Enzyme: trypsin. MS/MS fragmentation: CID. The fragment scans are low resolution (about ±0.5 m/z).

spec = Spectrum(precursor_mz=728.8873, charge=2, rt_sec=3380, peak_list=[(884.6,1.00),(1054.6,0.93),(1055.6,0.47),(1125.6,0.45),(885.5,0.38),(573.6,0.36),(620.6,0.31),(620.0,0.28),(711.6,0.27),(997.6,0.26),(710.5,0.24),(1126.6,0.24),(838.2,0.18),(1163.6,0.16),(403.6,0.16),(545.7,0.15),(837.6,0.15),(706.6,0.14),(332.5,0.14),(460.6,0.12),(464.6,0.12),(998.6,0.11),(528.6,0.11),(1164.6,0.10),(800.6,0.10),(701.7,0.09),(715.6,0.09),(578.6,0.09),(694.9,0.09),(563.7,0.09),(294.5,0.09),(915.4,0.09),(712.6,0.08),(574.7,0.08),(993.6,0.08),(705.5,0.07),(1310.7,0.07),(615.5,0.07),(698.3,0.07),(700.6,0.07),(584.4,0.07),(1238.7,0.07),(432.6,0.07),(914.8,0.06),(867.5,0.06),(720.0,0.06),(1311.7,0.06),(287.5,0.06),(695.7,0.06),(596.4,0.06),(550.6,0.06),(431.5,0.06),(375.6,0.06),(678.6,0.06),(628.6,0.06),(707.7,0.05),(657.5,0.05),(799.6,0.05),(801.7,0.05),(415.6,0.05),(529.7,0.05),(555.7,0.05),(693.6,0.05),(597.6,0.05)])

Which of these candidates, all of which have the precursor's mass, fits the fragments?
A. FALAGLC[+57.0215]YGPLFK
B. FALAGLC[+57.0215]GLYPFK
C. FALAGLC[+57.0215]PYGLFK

C. b and y ions matched to peaks: 14 for A, 14 for B and 16 for C.

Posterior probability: 0.99
Interpreted peaks: 884.6 y7; 1054.6 y9; 1055.6 y9 M+1; 1125.6 y10; 885.5 y7 M+1; 573.6 b6; 620.0 y11²⁺; 997.6 y8; 1126.6 y10 M+1; 1163.6 b11; 403.6 b4; 706.6 y6-H2O; 332.5 b3; 460.6 b5; 464.6 y4; 998.6 y8 M+1; 1164.6 b11 M+1; 715.6 b7-H2O; 563.7 y10²⁺; 294.5 y2; 574.7 b6 M+1; 993.6 b9; 705.5 a7; 1310.7 b12; 432.6 a5; 867.5 y7-NH3; 720.0 parent-H2O²⁺; 1311.7 b12 M+1; 375.6 a4